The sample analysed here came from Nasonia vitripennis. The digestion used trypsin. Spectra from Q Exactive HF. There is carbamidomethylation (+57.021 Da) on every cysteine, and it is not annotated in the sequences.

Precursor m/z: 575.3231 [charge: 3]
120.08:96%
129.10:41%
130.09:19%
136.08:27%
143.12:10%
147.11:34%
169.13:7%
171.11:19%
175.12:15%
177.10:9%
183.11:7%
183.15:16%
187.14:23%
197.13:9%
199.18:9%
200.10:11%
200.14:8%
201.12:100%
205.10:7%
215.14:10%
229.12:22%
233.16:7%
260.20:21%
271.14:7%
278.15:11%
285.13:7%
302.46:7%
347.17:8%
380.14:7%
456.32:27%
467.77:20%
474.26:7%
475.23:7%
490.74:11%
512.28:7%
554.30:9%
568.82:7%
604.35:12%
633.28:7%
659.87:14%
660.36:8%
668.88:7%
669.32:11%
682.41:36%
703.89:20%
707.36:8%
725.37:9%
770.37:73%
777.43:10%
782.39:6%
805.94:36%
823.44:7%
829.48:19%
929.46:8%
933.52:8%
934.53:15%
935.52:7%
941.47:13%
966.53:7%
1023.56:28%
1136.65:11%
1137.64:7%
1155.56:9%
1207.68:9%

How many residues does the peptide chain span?
Peptide length = 16 residues.

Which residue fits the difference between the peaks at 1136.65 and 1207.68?
A gap of 71.03 fits alanine (A), residue mass 71.04.

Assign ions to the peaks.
{"147.11": "y1", "260.20": "y2", "456.32": "y4", "682.41": "y6", "829.48": "y7", "1023.56": "y9", "512.28": "y9 2+", "1136.65": "y10", "568.82": "y10 2+", "1207.68": "y11", "604.35": "y11 2+", "703.89": "y13 2+", "777.43": "y14 2+", "805.94": "y15 2+", "171.11": "b2", "129.10": "y1-H2O", "130.09": "y1-NH3", "659.87": "y12-NH3 2+", "143.12": "a2", "169.13": "internal-PV-CO", "177.10": "internal-GF-CO", "197.13": "internal-PV", "200.10": "internal-AQ", "205.10": "internal-GF", "271.14": "internal-AQA", "285.13": "internal-HF", "347.17": "internal-FAQ", "120.08": "Imm-F"}

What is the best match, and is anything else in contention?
{"IGFAQAIGHFPEPVLK": 0.99}

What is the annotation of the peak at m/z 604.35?
The ion y11 2+ accounts for m/z 604.35: the last 11 residues (AIGHFPEPVLK), charge 2+.

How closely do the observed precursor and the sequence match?
Computed m/z 575.3225, giving +1.0 ppm error.